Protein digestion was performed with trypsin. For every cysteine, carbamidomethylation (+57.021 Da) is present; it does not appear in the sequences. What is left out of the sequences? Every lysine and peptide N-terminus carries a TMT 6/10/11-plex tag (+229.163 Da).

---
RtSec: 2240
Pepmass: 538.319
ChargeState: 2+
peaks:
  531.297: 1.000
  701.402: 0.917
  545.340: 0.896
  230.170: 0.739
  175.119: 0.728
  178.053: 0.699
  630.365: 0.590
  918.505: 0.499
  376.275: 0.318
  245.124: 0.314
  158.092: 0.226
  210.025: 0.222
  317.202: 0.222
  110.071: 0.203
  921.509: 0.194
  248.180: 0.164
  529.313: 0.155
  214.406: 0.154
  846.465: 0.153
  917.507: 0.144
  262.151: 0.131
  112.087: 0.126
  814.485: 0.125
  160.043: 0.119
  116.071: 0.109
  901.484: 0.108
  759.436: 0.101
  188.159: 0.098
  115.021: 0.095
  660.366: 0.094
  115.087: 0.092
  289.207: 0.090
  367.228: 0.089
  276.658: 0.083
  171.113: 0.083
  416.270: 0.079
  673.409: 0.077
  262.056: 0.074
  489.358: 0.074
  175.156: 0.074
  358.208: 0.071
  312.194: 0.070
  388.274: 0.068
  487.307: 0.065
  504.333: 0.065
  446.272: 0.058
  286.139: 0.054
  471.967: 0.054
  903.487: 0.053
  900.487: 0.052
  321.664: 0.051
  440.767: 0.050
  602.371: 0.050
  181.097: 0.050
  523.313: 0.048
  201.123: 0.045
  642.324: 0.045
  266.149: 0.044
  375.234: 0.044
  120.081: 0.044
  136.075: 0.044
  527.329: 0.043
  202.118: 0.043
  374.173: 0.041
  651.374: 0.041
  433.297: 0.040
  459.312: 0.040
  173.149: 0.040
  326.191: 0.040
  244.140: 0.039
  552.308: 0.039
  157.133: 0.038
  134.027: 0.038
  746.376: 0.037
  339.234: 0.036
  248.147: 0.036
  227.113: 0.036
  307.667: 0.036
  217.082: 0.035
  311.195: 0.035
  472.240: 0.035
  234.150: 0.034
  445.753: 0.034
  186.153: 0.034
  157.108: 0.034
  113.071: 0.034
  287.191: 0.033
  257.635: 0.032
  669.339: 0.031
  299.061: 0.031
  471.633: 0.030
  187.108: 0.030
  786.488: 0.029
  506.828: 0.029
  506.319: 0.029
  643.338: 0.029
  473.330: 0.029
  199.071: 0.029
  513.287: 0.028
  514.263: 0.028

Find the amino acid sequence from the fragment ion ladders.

Neutral mass 1074.623 Da (precursor m/z 538.319, 2+).

With water plus a proton (19.018) as the starting point, the y ladder from the C-terminus reads:
y1 175.119: +156.101 = R
y2 262.151: +87.032 = S
y3 375.234: +113.083 = L/I
y4 446.272: +71.038 = A
y5 545.340: +99.068 = V
y6 660.366: +115.026 = D
y7 759.436: +99.070 = V
The gap from the last y ion to the whole peptide (MH+) is 316.19, which corresponds to S with the terminal +229.16

b series from the N-terminal end, starting value H+ (1.007):
b1 317.202: +316.195 = S with the terminal +229.16
b2 416.270: +99.068 = V
b3 531.297: +115.027 = D
b4 630.365: +99.068 = V
b5 701.402: +71.037 = A
b6 814.485: +113.083 = L/I
MH+ less water exceeds the last b ion by 243.14, corresponding to maybe R + S; order not shown

This spectrum was matched to SVDVAISR, which has a computed mass of 1074.624 Da. Telling L from I takes more than these masses.

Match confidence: 99%
Peaks accounted for: 112.087 imm. R-NH3, 157.108 y1-H2O, 158.092 y1-NH3, 171.113 internal VA, 175.119 y1, 201.123 internal IS, 230.170 cleaved tag, 244.140 y2-H2O, 245.124 y2-NH3, 262.151 y2, 286.139 internal DVA, 289.207 a1, 317.202 b1, 358.208 y3-NH3, 375.234 y3, 388.274 a2, 416.270 b2, 446.272 y4, 513.287 b3-H2O, 527.329 y5-H2O, 529.313 precursor-H2O++, 531.297 b3, 545.340 y5, 602.371 a4, 630.365 b4, 643.338 y6-NH3, 660.366 y6, 673.409 a5, 701.402 b5, 759.436 y7, 786.488 a6, 814.485 b6